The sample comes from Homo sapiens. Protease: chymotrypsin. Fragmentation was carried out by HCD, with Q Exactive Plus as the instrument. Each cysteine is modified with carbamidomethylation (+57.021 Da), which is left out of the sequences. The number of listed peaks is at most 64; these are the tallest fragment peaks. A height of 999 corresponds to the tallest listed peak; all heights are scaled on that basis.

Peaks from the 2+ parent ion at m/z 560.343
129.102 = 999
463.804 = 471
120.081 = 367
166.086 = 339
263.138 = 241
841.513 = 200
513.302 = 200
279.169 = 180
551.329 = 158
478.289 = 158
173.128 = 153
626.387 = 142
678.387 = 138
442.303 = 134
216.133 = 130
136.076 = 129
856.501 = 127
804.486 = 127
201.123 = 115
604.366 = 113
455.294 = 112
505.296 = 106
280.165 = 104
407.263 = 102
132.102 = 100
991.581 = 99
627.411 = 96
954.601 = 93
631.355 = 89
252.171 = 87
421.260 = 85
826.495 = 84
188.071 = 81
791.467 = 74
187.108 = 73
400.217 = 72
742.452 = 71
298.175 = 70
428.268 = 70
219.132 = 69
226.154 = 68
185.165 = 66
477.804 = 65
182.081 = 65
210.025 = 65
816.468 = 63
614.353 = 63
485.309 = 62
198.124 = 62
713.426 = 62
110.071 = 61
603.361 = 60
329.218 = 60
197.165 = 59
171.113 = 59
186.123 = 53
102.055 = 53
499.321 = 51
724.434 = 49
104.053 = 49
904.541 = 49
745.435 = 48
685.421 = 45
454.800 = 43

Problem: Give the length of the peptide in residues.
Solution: It has 10 residues.

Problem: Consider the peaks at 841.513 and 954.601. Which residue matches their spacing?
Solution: The separation is 113.088, consistent with leucine or isoleucine (L/I) at residue mass 113.084.

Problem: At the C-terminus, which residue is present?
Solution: F = phenylalanine.

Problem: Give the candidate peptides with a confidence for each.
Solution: KSLLGKDVLF
Match confidence: 99%
Next best: none found

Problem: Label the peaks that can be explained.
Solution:
  166.086 y1+
  279.169 y2+
  678.387 y6+
  791.467 y7+
  904.541 y8+
  991.581 y9+
  216.133 b2+
  329.218 b3+
  442.303 b4+
  499.321 b5+
  627.411 b6+
  742.452 b7+
  841.513 b8+
  421.260 b8++
  954.601 b9+
  477.804 b9++
  198.124 b2-H2O+
  724.434 b7-H2O+
  551.329 precursor-H2O++
  400.217 int GKDV
  120.081 imm(F)

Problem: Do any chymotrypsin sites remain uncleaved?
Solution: n = 3; after L3, L4 and L9.

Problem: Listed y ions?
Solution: y1, y2, y6, y7, y8 and y9.